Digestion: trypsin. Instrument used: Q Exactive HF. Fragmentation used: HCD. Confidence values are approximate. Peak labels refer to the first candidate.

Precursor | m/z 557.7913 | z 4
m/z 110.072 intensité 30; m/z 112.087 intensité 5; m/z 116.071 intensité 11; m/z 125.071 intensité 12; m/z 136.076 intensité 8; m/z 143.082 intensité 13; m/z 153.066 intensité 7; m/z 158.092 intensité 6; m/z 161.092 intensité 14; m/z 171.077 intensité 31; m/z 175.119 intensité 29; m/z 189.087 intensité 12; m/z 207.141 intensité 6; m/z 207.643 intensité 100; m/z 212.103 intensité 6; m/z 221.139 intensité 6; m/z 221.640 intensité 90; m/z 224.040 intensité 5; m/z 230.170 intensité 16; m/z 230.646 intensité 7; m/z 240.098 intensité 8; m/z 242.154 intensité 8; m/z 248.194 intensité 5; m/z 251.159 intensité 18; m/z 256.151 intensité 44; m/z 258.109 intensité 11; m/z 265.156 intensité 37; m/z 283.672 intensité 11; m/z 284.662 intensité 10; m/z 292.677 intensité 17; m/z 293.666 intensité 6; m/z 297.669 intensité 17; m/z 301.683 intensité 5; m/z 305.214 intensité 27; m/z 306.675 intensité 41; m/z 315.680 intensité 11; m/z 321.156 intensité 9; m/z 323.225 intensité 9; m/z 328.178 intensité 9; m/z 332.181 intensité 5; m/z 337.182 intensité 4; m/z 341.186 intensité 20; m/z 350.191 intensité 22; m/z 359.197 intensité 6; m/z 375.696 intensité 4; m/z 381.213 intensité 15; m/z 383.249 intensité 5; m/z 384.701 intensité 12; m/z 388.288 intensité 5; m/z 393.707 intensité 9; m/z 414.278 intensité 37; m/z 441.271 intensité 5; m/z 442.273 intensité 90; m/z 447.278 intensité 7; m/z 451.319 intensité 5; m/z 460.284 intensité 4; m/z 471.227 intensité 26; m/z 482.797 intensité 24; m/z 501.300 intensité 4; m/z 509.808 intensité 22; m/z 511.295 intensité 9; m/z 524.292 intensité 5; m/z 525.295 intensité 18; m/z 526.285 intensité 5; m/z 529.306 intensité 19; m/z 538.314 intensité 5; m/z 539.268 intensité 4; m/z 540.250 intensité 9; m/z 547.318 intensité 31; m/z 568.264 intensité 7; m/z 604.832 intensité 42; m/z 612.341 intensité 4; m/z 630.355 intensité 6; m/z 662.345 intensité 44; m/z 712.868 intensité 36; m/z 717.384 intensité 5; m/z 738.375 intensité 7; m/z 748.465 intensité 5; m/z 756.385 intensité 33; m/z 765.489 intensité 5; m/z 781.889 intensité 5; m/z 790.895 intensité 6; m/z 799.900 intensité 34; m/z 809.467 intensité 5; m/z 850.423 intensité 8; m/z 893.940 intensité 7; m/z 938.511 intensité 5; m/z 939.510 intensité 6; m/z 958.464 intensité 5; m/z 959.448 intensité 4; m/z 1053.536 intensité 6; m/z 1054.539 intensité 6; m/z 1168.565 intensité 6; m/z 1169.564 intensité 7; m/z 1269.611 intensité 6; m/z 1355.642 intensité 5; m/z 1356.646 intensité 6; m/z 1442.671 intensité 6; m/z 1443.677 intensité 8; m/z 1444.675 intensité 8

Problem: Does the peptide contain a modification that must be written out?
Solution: Yes, the following: a TMTpro tag on the N-terminus and a TMTpro tag on K14.

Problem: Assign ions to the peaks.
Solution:
175.119 → y1 +R
765.489 → y4 +SAK[TMTpro]
383.249 → y4²⁺
447.278 → y5²⁺ +Q
482.797 → y6²⁺ +A
547.318 → y7²⁺ +E
604.832 → y8²⁺ +D
662.345 → y9²⁺ +D
712.868 → y10²⁺ +T
756.385 → y11²⁺ +S
799.900 → y12²⁺ +S
850.423 → y13²⁺ +T
893.940 → y14²⁺ +S
442.273 → b1 +[TMTpro]-H
221.640 → b1²⁺
529.306 → b2 +S
265.156 → b2²⁺
630.355 → b3 +T
315.680 → b3²⁺
717.384 → b4 +S
359.197 → b4²⁺
568.264 → b8²⁺
158.092 → y1-NH3
748.465 → y4-NH3
538.314 → y7-H2O²⁺
790.895 → y12-H2O²⁺
511.295 → b2-H2O
256.151 → b2-H2O²⁺
612.341 → b3-H2O
306.675 → b3-H2O²⁺
350.191 → b4-H2O²⁺
393.707 → b5-H2O²⁺
414.278 → a1
161.092 → ST-CO internal
171.077 → ST-H2O internal
189.087 → ST internal
110.072 → immonium H
112.087 → immonium R-NH3
305.214 → intact tag

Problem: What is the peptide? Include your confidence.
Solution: [TMTpro]-HSTSSTDDEAQSAK[TMTpro]R
Match probability: 99%

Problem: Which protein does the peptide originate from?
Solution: TSA1-like protein (NAI2, Q9LSB4), residues 247 to 261 (shared; other genes: 2).

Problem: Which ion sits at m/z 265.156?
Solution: The ion at m/z 265.156 is b2²⁺, corresponding to the first 2 residues (HS), charge 2+.